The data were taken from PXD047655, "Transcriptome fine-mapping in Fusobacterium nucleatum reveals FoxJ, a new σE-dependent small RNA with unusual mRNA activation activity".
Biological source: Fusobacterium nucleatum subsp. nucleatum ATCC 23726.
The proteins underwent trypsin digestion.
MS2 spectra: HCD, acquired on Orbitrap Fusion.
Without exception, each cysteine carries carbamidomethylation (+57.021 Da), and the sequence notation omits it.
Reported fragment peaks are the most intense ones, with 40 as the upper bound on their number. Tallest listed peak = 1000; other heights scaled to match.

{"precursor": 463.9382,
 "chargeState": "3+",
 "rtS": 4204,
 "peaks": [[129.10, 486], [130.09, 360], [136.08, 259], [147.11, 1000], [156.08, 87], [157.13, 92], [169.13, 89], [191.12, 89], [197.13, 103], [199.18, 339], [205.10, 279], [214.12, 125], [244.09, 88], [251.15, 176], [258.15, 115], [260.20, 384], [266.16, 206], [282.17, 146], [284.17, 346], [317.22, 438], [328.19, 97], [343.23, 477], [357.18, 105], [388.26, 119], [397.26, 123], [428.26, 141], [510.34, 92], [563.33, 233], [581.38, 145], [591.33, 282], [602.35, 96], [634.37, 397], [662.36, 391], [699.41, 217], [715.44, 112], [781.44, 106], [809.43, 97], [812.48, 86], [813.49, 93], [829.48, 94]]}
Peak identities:
147.11 y1+ +K
284.17 y2+ +H
397.26 y3+ +I
510.34 y4+ +I
581.38 y5+ +A
428.26 b4+
591.33 b5+ +Y
662.36 b6+ +A
809.43 b7+ +F
129.10 y1-H2O+
130.09 y1-NH3+
266.16 y2-H2O+
563.33 a5+
634.37 a6+
781.44 a7+
136.08 immonium Y
Best match: IRGTYAFAIIHK
Posterior probability: 99%
Modifications: none | Chemical formula: C66H104N18O15 | Precursor error: -0.1 ppm | Share of listed intensity explained: 54% | Bonds covered: 8 of 11 | Order taken from the database: I1-T4
Likely also present: VNLDVLQK/2 at m/z 464.78, with b2+ 214.12, y3+ 388.26, y5+ 602.35, y6+ 715.44, y7+ 829.48